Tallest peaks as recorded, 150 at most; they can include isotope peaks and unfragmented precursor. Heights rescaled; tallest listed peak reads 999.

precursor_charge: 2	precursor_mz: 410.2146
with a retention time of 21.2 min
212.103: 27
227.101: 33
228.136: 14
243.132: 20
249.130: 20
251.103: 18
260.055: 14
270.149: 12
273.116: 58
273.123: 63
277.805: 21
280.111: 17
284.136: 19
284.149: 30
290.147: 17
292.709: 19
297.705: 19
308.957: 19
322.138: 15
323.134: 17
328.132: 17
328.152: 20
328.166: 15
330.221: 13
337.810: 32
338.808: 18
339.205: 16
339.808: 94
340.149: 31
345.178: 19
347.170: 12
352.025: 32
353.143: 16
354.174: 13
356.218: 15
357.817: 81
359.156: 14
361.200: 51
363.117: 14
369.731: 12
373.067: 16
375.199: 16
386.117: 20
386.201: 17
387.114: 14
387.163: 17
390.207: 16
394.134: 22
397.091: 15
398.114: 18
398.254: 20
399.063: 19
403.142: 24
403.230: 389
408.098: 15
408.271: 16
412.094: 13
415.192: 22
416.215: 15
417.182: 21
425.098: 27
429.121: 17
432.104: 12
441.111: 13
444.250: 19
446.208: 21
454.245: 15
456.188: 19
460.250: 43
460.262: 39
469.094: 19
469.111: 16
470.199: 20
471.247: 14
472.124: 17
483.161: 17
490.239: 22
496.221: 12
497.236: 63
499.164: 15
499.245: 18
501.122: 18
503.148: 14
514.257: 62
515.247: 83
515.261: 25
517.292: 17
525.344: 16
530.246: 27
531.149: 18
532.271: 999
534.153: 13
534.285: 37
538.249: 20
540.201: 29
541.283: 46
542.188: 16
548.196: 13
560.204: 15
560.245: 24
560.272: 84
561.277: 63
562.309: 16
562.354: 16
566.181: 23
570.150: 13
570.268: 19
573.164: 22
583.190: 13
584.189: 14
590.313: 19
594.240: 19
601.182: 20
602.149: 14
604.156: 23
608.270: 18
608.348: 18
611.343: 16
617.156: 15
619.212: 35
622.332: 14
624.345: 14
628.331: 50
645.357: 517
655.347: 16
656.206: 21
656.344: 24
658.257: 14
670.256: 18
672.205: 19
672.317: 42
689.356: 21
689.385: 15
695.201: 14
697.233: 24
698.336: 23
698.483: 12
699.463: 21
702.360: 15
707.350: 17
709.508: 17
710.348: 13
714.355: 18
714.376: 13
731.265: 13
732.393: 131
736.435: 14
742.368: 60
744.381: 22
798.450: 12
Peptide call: SSLEIDR
Confidence: 99%
Precursor error: +1.5 ppm
Bonds covered: 5 of 6
Species: Caulobacter vibrioides
Observed mass: 818.415 Da
Peak identities: 243.132 (int. LE), 270.149 (b3-18), 273.116 (y2-17), 290.147 (y2), 356.218 (int. LEI), 386.201 (y3-17), 403.230 (y3), 471.247 (int. LEID), 514.257 (y4-18), 515.247 (y4-17), 515.261 (y4-18 isotope), 532.271 (y4), 628.331 (y5-17), 645.357 (y5), 714.376 (y6-18), 732.393 (y6)

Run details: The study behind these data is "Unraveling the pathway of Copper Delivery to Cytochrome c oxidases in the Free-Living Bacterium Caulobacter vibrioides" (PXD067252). Sample species: Caulobacter vibrioides NA1000. Conditions of this sample: strain: NA1000; material: whole cells. For digestion, trypsin was used. For these measurements the instrument was timsTOF Pro.